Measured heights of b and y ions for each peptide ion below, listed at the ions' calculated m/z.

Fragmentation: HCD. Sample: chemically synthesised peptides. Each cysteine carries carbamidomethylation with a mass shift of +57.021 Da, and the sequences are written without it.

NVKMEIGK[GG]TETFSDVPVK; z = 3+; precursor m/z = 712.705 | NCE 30
147.113:260 y1
214.119:210 b2
246.181:70 y2
342.214:100 b3
343.234:1000 y3
442.302:370 y4
473.254:120 b4
507.774:50 b8^2
557.329:80 y5
558.297:40 b9^2
602.297:280 b5
622.819:30 b10^2
644.361:300 y6
673.343:60 b11^2
682.856:50 y11^2
711.367:50 y12^2
715.381:240 b6
772.402:120 b7
791.430:390 y7
892.477:530 y8
897.441:50 b15^2
897.951:50 y15^2
961.998:230 y16^2
1011.532:70 y17^2
1014.540:80 b8
1021.520:330 y9
1122.568:400 y10

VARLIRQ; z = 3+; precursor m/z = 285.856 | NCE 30
147.076:50 y1
303.178:70 y2
327.214:20 b3
343.227:50 y5^2
378.746:1000 y6^2
416.262:100 y3
529.346:200 y4

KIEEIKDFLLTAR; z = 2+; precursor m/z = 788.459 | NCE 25
175.119:160 y1
242.186:100 b2
246.156:50 y2
347.204:120 y3
371.229:120 b3
460.288:130 y4
500.271:260 b4
538.827:40 y9^2
573.372:120 y5
603.348:60 y10^2
613.356:420 b5
667.869:1000 y11^2
720.440:430 y6
724.411:770 y12^2
741.451:320 b6
835.467:550 y7
856.477:240 b7
963.562:730 y8
1003.546:40 b8
1076.646:420 y9
1116.630:100 b9
1205.689:270 y10
1229.714:120 b10
1334.731:390 y11
1401.799:50 b12
1447.816:90 y12

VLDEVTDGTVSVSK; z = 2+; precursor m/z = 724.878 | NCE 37
147.113:130 y1
213.160:690 b2
234.145:570 y2
328.187:740 b3
333.213:230 y3
420.245:910 y4
457.229:390 b4
519.314:260 y5
556.298:40 b5
620.361:90 y6
657.345:20 b6
677.383:580 y7
792.410:360 y8
893.457:1000 y9
992.526:300 y10
1121.568:130 y11
1236.595:370 y12
1349.679:30 y13

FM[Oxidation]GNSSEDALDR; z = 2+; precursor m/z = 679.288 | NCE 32
175.119:180 y1
290.146:70 y2
295.111:260 b2
352.133:70 b3
403.230:70 y3
466.175:40 b4
474.267:230 y4
553.208:20 b5
589.294:140 y5
605.754:40 y11^2
718.337:130 y6
805.369:240 y7
892.401:290 y8
1006.444:130 y9
1063.465:1000 y10
1210.500:20 y11

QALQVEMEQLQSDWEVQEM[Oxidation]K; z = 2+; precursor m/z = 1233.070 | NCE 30
200.103:360 b2
294.148:390 y2
313.187:1000 b3
441.246:440 b4
540.314:290 b5
551.249:720 y4
650.318:580 y5
669.357:100 b6
779.360:300 y6
800.397:80 b7
929.440:100 b8
965.440:340 y7
1080.467:180 y8
1167.499:390 y9
1295.557:200 y10
1408.641:180 y11
1925.826:70 y15

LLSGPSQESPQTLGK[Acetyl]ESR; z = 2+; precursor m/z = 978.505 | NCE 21
175.119:20 y1
227.175:10 b2
262.151:60 y2
391.194:90 y3
555.314:20 b6
561.299:40 y4
618.321:410 y5
683.372:60 b7
731.405:90 y6
793.394:290 y14^2
812.415:190 b8
821.905:470 y15^2
832.452:110 y7
865.421:1000 y16^2
899.447:220 b9
921.963:70 y17^2
960.511:50 y8
1057.564:470 y9
1124.558:50 b11
1144.596:350 y10
1225.606:40 b12
1273.638:190 y11
1338.690:160 b13
1395.711:10 b14
1401.697:50 y12
1488.729:10 y13
1565.817:30 b15
1585.782:30 y14

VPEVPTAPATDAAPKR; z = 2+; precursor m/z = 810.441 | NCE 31
175.119:90 y1
197.128:90 b2
326.171:620 b3
400.267:30 y3
425.239:160 b4
463.756:50 y9^2
471.304:20 y4
499.275:30 y10^2
542.341:140 y5
598.325:130 y12^2
647.859:40 y13^2
657.368:10 y6
694.377:20 b7
758.416:20 y7
760.907:40 y15^2
829.453:20 y8
926.505:360 y9
997.543:60 y10
1078.542:10 b11
1098.590:70 y11
1195.643:1000 y12
1294.711:50 y13
1423.754:50 y14

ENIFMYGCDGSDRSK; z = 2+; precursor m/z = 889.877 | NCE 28
147.113:20 y1
234.145:40 y2
244.093:730 b2
357.177:600 b3
390.246:210 y3
504.245:280 b4
505.273:60 y4
572.738:120 y10^2
592.305:20 y5
635.286:150 b5
638.258:160 y11^2
649.326:430 y6
711.792:450 y12^2
764.353:110 y7
768.334:250 y13^2
798.349:60 b6
825.356:120 y14^2
924.384:160 y8
981.405:910 y9
1130.428:40 b9
1144.469:1000 y10
1275.509:750 y11
1422.578:610 y12
1535.662:60 y13
1545.610:20 b13

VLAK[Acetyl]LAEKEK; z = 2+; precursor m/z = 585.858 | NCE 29
147.113:140 y1
213.160:510 b2
276.155:90 y2
284.197:100 b3
404.250:170 y3
444.263:120 y7^2
454.302:150 b4
479.782:760 y8^2
533.293:120 y4
536.324:620 y9^2
567.386:60 b5
604.330:350 y5
638.424:30 b6
717.414:500 y6
767.466:60 b7
887.520:320 y7
895.561:20 b8
958.557:1000 y8
1024.604:120 b9
1071.641:80 y9

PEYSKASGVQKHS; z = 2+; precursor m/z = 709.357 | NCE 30
227.103:628 b2
243.109:1000 y2
371.204:140 y3
390.166:291 b3
477.198:151 b4
499.262:128 y4
596.309:604 y11^2
605.293:256 b5
655.352:128 y6
656.836:360 b12^2
660.831:151 y12^2
676.330:221 b6
742.384:256 y7
813.421:523 y8
919.452:244 b9
941.516:209 y9
1028.548:256 y10
1047.510:151 b10
1175.605:372 b11
1191.612:116 y11

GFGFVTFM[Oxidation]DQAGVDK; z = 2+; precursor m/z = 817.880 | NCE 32
147.113:250 y1
205.097:540 b2
262.119:710 b3
262.140:410 y2
409.187:320 b4
418.230:430 y4
489.267:360 y5
508.255:100 b5
513.732:40 y9^2
609.303:40 b6
617.325:210 y6
732.352:280 y7
879.388:300 y8
1018.434:20 b9
1026.456:410 y9
1127.504:1000 y10
1226.572:400 y11
1430.662:80 y13